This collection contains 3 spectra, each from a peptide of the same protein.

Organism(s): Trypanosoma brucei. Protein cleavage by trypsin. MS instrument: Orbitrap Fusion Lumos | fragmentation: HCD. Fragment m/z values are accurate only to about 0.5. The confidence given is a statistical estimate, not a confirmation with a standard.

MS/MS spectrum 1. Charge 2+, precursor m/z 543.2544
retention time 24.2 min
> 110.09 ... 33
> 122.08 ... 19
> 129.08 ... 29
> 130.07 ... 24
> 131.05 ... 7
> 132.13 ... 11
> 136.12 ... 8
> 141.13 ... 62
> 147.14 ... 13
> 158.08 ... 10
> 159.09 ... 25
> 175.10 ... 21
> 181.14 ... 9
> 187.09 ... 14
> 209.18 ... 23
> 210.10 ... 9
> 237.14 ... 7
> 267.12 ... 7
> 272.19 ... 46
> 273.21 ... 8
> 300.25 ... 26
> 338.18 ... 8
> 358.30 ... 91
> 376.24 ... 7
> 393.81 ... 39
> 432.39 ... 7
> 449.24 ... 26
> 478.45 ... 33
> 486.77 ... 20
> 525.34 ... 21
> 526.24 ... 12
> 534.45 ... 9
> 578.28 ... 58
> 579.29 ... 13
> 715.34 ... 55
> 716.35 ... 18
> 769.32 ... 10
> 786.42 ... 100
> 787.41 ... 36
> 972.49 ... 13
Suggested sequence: LWAHEC(cam)NR
Match confidence: 99%
Peak annotations: {"110.09": "imm. H", "158.08": "y1-17", "159.09": "imm. W", "175.10": "y1", "272.19": "a2", "300.25": "b2", "358.30": "y5(2+)", "393.81": "y6(2+)", "432.39": "y3-17", "449.24": "y3", "486.77": "y7(2+)", "534.45": "precursor-18(2+)", "578.28": "y4", "579.29": "y4 iso1", "715.34": "y5", "716.35": "y5 iso1", "769.32": "y6-17", "786.42": "y6", "787.41": "y6 iso1", "972.49": "y7"}

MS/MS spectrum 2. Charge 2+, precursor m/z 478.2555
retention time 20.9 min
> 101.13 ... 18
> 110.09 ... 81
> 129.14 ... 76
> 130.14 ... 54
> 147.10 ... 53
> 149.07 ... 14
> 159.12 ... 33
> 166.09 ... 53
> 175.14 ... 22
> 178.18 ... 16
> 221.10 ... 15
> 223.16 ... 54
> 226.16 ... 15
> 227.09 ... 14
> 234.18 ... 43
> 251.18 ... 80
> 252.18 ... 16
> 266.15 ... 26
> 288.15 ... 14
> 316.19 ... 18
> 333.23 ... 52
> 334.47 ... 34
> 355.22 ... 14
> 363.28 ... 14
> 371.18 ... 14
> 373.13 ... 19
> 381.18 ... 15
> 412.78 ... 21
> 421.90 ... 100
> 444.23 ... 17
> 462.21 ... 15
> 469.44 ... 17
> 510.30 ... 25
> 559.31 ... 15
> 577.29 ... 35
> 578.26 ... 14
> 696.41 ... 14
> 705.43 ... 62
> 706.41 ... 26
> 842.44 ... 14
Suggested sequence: LHKDEWK
Match confidence: 99%
Peak annotations: {"110.09": "imm. H", "129.14": "y1-18", "147.10": "y1", "159.12": "imm. W", "223.16": "a2", "251.18": "b2", "316.19": "y2-17", "333.23": "y2", "421.90": "y6(2+)", "444.23": "y3-18", "462.21": "y3", "469.44": "precursor-18(2+)", "559.31": "y4-18", "577.29": "y4", "578.26": "y4 iso1", "705.43": "y5", "706.41": "y5 iso1", "842.44": "y6"}

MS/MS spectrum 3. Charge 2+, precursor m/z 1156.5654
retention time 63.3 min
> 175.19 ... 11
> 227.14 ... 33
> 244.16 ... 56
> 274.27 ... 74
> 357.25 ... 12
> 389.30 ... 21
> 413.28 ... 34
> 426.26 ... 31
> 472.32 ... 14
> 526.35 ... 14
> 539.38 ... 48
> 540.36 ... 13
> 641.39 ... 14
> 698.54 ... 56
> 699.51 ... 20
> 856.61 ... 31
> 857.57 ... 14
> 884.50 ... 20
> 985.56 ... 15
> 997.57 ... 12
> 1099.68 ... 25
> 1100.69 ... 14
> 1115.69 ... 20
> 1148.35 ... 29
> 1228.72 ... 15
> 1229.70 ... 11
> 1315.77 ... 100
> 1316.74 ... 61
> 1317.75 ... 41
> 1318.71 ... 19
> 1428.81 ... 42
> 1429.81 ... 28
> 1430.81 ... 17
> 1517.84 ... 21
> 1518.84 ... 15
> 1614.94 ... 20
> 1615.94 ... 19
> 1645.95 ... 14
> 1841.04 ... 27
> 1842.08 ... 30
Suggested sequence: DQLDPEWISENEGTPLVDVR
Match confidence: 99%
Peak annotations: {"175.19": "y1", "227.14": "b2-17", "244.16": "b2", "274.27": "y2", "357.25": "b3", "389.30": "y3", "472.32": "b4", "698.54": "y6", "699.51": "y6 iso1", "856.61": "y8", "857.57": "y8 iso1", "884.50": "b7", "985.56": "y9", "997.57": "b8", "1099.68": "y10", "1100.69": "y10 iso1", "1228.72": "y11", "1229.70": "y11 iso1", "1315.77": "y12", "1316.74": "y12 iso1", "1428.81": "y13", "1429.81": "y13 iso1", "1614.94": "y14", "1615.94": "y14 iso1", "1841.04": "y16", "1842.08": "y16 iso1"}

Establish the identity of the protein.
Dynein heavy chain, putative (Tb11.02.0760, Q386I6).